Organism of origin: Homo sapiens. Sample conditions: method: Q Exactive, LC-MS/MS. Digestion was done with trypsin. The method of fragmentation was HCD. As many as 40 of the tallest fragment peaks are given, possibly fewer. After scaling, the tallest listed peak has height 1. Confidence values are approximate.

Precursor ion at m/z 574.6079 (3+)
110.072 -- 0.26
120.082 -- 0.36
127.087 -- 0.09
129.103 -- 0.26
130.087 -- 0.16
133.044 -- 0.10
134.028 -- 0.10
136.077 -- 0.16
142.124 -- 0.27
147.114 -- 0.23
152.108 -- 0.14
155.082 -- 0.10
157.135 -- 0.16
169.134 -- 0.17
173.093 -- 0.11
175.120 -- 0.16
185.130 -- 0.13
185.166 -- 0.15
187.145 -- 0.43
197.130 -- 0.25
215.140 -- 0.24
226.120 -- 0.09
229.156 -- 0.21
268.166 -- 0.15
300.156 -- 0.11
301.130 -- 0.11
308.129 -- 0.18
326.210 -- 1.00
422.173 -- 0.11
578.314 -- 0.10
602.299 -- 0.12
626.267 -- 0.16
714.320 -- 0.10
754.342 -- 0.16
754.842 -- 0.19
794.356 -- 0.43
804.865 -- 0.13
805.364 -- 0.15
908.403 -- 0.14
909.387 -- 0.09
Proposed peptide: LTALDYHNPAGFN(+0.98)C(+57.02)K
Conf.: very high, 99%
PTMs: deamidation on N13 and carbamidomethylation on C14
Formula: C76H112N20O24S
Share of listed intensity explained: 63%
Bonds covered: 7 of 14
Species: Homo sapiens
Observed mass: 1720.802 Da
Order not shown by the fragments: A3-H7, P9-A10, G11-F12, N13-C14
Interpreted peaks:
imm(H): 110.072
imm(F): 120.082
y1-H2O: 129.103
y1-NH3: 130.087
imm(C(cam)): 133.044
imm(Y): 136.077
y1: 147.114
TA-H2O internal: 155.082
AL-CO internal: 157.135
TA internal: 173.093
AL internal: 185.130
a2: 187.145
b2-H2O: 197.130
b2: 215.140
PAG internal: 226.120
b3-H2O: 268.166
ALD internal: 300.156
YH internal: 301.130
y3: 422.173
y5: 626.267
y13++: 754.342
y13++ iso1: 754.842
y7: 794.356
y14++: 804.865
y14++ iso1: 805.364
y8: 908.403